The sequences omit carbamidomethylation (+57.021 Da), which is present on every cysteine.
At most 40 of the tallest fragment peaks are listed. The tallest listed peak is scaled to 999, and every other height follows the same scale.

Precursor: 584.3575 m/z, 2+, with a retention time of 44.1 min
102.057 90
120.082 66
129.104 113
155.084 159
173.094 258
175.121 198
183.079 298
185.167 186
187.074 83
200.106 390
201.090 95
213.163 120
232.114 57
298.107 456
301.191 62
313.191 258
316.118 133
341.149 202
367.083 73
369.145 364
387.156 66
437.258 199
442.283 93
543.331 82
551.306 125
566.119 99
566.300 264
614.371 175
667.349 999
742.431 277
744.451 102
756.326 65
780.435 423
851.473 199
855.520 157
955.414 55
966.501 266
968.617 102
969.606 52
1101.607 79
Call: AQLIQATPLGR (prob. 0.99)
Mods: none; Calculated monoisotopic mass: 1166.6772 Da; Error: +19.9 ppm; Intensity explained: 26%; Cleavages seen: 7 of 10; Neutral mass: 1166.700 Da; Specificity: one end was not made by the enzyme
Ions assigned: 200.11 is b2; 183.08 is b2-NH3; 742.43 is y7; 313.19 is b3; 175.12 is y1; 614.37 is y6; 855.52 is y8; 442.28 is y4; 543.33 is y5

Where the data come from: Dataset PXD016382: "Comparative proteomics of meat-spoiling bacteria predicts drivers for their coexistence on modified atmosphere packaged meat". enzyme=trypsin. Instrument: Q Exactive HF-X; fragmentation: HCD.